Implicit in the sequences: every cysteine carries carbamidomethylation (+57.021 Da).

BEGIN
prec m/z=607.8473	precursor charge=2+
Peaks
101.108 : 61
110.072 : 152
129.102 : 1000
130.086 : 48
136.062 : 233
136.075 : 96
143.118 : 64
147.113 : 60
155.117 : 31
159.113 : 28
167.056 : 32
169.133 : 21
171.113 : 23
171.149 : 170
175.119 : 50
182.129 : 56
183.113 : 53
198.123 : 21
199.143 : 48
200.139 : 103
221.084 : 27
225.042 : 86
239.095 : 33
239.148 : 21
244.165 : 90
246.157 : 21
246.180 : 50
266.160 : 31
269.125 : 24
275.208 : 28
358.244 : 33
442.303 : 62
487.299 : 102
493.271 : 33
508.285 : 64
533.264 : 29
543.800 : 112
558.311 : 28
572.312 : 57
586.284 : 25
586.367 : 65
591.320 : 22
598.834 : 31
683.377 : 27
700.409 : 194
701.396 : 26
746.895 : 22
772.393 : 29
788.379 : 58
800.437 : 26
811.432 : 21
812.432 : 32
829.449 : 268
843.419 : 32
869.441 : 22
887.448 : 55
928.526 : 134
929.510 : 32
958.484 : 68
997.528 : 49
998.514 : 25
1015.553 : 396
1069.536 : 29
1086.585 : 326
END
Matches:
  KASVENVSRPK, 0.99
Molecular formula: C51H91N17O17
Calculated monoisotopic mass: 1213.6779 Da
Precursor mass error: +1.8 ppm
Explained intensity: 62%
Cleavages seen: 9 of 10
From protein: Pyruvate carboxylase (suc, Q7SHV6)
Residues: 1102-1112
Order not shown by the fragments: S8-R9
Peaks accounted for:
147.113: y1
244.165: y2
487.299: y4
586.367: y5
700.409: y6
829.449: y7
928.526: y8
1015.553: y9
508.285: y9²⁺
1086.585: y10
543.800: y10²⁺
200.139: b2
129.102: y1-H2O
130.086: y1-NH3
683.377: y6-NH3
811.432: y7-H2O
812.432: y7-NH3
998.514: y9-NH3
182.129: b2-H2O
183.113: b2-NH3
101.108: a1
598.834: prec-H2O²⁺

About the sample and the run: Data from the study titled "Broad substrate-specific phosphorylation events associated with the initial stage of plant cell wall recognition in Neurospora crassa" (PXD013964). The sample was obtained from Neurospora crassa. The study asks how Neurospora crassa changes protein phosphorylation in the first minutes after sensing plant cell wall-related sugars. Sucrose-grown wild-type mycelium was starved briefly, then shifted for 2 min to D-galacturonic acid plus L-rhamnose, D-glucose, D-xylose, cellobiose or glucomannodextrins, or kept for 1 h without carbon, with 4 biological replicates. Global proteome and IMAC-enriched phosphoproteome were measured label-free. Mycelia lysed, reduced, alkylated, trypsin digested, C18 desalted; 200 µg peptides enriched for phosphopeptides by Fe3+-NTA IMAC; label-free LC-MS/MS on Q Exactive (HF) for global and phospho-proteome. Experimental condition: strain: FGSC 2489; genotype: wild type; medium: Vogel's salts, pre-grown on 2% sucrose; treatment: glucomannodextrins; dose: 2 mM; time: 2 minute. Enzymatic digestion was performed using trypsin.